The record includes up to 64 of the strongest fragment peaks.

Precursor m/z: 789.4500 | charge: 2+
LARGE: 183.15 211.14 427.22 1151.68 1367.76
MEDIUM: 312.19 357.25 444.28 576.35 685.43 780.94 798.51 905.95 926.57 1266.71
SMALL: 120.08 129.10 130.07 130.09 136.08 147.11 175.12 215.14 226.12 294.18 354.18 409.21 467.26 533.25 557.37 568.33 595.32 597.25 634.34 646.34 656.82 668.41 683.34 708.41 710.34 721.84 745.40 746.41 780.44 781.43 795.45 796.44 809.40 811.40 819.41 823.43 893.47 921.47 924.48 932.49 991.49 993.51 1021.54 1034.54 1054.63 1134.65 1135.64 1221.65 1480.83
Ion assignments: {"129.10": "y1-H2O+", "130.09": "y1-NH3+", "147.11": "y1+", "183.15": "a2+", "211.14": "b2+", "215.14": "internal-IT", "226.12": "internal-PQ", "294.18": "b3-H2O+", "312.19": "b3+", "354.18": "internal-PQQ", "357.25": "y3+", "409.21": "b4-H2O+", "427.22": "b4+", "444.28": "y4+", "467.26": "internal-PQQL", "557.37": "y5+", "576.35": "y10++", "595.32": "internal-PQQLQ", "668.41": "y6-NH3+", "685.43": "y6+", "780.94": "parent-NH3++", "798.51": "y7+", "893.47": "b8+", "926.57": "y8+", "1021.54": "b9+", "1054.63": "y9+", "1134.65": "y10-NH3+", "1151.68": "y10+", "1221.65": "b11+", "1266.71": "y11+", "1367.76": "y12+", "1480.83": "y13+"}
Shortlist:
#1 PITDPQQLQLSPLK - 99%
Calculated mass: 1576.8825 Da | Explained intensity: 80% | Backbone bonds with an ion: 12 of 13 | From protein: Ribonucleoside-diphosphate reductase subunit M2 (RRM2, P31350) | Protein positions: 10-23 | Species: Homo sapiens | Observed mass: 1576.885 Da

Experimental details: Sample source (organism): Homo sapiens. Fragmentation mode: HCD.